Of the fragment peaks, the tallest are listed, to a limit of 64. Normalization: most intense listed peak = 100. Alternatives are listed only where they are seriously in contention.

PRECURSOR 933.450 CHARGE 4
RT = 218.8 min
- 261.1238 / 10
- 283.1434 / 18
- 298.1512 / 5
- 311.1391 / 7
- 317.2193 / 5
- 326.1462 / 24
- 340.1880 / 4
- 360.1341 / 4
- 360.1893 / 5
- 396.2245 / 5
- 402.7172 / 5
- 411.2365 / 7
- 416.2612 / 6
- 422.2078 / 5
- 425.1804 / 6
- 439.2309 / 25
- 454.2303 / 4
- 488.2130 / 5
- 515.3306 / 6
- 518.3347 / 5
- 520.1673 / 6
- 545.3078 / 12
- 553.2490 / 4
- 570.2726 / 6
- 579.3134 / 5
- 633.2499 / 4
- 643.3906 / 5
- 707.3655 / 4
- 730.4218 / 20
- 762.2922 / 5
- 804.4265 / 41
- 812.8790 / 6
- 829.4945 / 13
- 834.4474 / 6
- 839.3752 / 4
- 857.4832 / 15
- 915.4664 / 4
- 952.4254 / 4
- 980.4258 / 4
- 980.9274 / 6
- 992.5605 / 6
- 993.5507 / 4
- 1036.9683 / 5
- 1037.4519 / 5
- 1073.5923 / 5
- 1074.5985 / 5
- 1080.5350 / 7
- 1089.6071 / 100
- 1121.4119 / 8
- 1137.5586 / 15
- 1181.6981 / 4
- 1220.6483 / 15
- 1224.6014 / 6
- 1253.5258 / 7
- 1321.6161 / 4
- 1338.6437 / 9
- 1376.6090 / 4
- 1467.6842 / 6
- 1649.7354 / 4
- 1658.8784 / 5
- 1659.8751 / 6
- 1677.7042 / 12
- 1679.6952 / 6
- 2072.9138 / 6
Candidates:
1. YFNPTGAHASGC[Carbamidomethyl]IGEDPQGIPNNLMPYVSQVAIGR (confidence 0.90)
Modified residues: carbamidomethylation on C12; Matched intensity: 58%; Protein match: UDP-glucose 4-epimerase (GALE, Q14376); Position in protein: 185-219; Taxon: Homo sapiens; Residues the ladder does not order: Y1-F2, P4-I13, G14-D16, P17-G19, P21-L24, A32-R35
Matched peaks:
- 261.1238: int. PY
- 283.1434: a2
- 311.1391: b2
- 326.1462: int. PNN
- 396.2245: int. PQGI
- 416.2612: y4
- 425.1804: b3
- 439.2309: int. IPNN
- 515.3306: y5
- 545.3078: y10++
- 570.2726: int. PNNLM
- 643.3906: y6
- 730.4218: y7
- 829.4945: y8
- 980.4258: b19++
- 980.9274: b19++ M+1
- 992.5605: y9
- 1036.9683: b20++
- 1089.6071: y10
- 1220.6483: y11
- 1321.6161: b25++
- 1376.6090: b13
- 1649.7354: b31-NH3++
- 1658.8784: y15
- 1659.8751: y15 M+1
- 1677.7042: b16
- 2072.9138: b20

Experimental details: Sample: Homo sapiens. Conditions of this sample: material: high-grade serous ovarian tumour tissue; clinical group: high-grade serous ovarian cancer. The proteins had been digested by trypsin. Ions fragmented via HCD.